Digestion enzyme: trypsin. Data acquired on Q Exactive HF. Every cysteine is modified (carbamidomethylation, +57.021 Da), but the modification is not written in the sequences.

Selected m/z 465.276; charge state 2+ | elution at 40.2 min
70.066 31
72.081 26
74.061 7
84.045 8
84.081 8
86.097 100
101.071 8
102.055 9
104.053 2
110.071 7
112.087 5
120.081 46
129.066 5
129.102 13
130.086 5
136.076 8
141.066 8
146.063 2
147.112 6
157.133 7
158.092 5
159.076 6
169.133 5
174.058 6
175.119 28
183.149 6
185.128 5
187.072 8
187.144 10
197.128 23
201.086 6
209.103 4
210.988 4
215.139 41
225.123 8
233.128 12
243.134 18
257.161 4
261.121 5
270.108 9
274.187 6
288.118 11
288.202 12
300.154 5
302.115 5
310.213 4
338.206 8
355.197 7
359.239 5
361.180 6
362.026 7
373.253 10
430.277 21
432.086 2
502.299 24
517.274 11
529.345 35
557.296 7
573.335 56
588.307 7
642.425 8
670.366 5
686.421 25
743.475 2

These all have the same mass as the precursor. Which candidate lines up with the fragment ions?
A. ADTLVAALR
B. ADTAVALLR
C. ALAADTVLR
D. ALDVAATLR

Which one? A, ADTLVAALR.

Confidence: 0.99
Ion assignments: 175.119 is y1 +R | 288.202 is y2 +L | 359.239 is y3 +A | 430.277 is y4 +A | 529.345 is y5 +V | 642.425 is y6 +L | 743.475 is y7 +T | 187.072 is b2 +AD | 288.118 is b3 +T | 158.092 is y1-NH3 | 270.108 is b3-H2O | 159.076 is a2 | 72.081 is immonium V | 74.061 is immonium T | 86.097 is immonium L/I | 112.087 is immonium R-NH3